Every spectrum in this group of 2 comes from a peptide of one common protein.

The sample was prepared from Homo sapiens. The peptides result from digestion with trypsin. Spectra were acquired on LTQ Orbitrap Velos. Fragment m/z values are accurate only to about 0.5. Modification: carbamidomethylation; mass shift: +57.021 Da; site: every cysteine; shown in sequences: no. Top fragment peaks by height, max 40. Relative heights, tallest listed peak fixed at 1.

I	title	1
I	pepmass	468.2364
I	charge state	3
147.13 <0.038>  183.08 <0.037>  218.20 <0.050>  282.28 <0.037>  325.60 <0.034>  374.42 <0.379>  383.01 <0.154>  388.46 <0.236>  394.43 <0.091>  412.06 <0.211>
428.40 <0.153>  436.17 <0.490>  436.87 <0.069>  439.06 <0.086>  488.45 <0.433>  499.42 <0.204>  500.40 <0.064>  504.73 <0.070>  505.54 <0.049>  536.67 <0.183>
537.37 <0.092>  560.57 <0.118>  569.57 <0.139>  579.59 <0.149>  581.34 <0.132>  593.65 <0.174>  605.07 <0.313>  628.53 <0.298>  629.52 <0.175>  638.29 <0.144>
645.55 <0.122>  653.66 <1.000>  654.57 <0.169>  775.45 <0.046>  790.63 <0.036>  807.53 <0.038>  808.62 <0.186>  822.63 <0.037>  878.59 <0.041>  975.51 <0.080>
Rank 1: PPAEGEGHEAPIAK
Certainty: confident
Runners-up: n/a
Identified fragments: 147.13 -> y(1) | 218.20 -> y(2) | 428.40 -> y(4) | 499.42 -> y(5) | 628.53 -> y(6) | 822.63 -> y(8) | 412.06 -> y(8)^2 | 504.73 -> y(10)^2 | 569.57 -> y(11)^2 | 605.07 -> y(12)^2 | 653.66 -> y(13)^2 | 436.17 -> y(13)^3 | 581.34 -> b(6) | 638.29 -> b(7) | 775.45 -> b(8) | 388.46 -> b(8)^2 | 975.51 -> b(10) | 488.45 -> b(10)^2 | 536.67 -> b(11)^2 | 593.65 -> b(12)^2 | 560.57 -> y(11)-18^2 | 500.40 -> y(5) iso1

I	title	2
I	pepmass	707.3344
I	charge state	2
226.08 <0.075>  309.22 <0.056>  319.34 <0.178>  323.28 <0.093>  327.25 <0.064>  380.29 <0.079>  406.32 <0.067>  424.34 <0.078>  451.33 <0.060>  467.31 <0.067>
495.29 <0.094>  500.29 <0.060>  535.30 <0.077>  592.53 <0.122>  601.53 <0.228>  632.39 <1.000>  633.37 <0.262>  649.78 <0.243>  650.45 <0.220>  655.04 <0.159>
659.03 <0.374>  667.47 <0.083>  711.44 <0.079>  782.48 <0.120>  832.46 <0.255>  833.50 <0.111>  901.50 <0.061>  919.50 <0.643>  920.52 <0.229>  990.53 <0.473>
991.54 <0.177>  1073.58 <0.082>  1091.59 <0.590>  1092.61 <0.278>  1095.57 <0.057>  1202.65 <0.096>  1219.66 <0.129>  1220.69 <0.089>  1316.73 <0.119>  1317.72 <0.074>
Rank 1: PPQTASEAPSEGSR
Certainty: confident
Runners-up: n/a
Identified fragments: 319.34 -> y(3) | 535.30 -> y(5) | 632.39 -> y(6) | 832.46 -> y(8) | 919.50 -> y(9) | 990.53 -> y(10) | 1091.59 -> y(11) | 1219.66 -> y(12) | 1316.73 -> y(13) | 659.03 -> y(13)^2 | 323.28 -> b(3) | 424.34 -> b(4) | 495.29 -> b(5) | 711.44 -> b(7) | 782.48 -> b(8) | 1095.57 -> b(11) | 901.50 -> y(9)-18 | 451.33 -> y(9)-18^2 | 1073.58 -> y(11)-18 | 1202.65 -> y(12)-17 | 601.53 -> y(12)-18^2 | 406.32 -> b(4)-18 | 467.31 -> a(5) | 633.37 -> y(6) iso1 | 833.50 -> y(8) iso1 | 920.52 -> y(9) iso1 | 991.54 -> y(10) iso1 | 1092.61 -> y(11) iso1 | 1220.69 -> y(12) iso1 | 1317.72 -> y(13) iso1

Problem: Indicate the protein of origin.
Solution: SH3 and PX domain-containing protein 2A (SH3PXD2A, Q5TCZ1).

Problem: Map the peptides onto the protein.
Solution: PPAEGEGHEAPIAK (362-375), PPQTASEAPSEGSR (803-816).

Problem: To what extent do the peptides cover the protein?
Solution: 2% (28 of 1133 residues).